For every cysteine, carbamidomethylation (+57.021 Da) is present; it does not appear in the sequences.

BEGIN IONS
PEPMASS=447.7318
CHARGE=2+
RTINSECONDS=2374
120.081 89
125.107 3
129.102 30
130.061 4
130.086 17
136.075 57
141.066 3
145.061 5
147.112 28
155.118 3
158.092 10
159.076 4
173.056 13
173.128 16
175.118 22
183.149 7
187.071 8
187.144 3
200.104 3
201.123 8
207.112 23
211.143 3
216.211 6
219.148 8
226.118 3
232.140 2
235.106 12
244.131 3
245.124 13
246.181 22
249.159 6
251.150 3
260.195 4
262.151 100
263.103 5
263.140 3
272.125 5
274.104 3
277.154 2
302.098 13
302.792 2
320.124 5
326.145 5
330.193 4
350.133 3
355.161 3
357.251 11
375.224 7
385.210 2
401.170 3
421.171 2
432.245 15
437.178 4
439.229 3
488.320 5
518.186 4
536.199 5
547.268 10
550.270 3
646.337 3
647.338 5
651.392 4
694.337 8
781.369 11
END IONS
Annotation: imm(F) (120.081) | y1-H2O+ (129.102) | y1-NH3+ (130.086) | y1+ (147.112) | a2+ (173.128) | b2+ (201.123) | y2+ (246.181) | internal N(deam)GE (302.098) | internal FN(deam)G (320.124) | internal SFN(deam) (350.133) | y3+ (375.224) | y4+ (432.245) | y5+ (547.268) | y6+ (694.337) | y7+ (781.369)
Ranked matches: {"LSFN(deam)GEVK": "confident, 99%"}
Molecular formula: C40H63N9O14
Calculated mass: 893.4494 Da
Precursor mass error: -0.4 ppm
Explained intensity: 40%
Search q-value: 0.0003
Source protein: Transaldolase (tal, B4F2V2)
Position in protein: 263-270
Protein's organism: Proteus mirabilis
Order not shown by the fragments: none

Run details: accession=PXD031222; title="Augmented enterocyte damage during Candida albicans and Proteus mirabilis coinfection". The study's record names Candida albicans and Proteus mirabilis HI4320. The digestion used trypsin. Measurements were performed with Q Exactive HF as the instrument.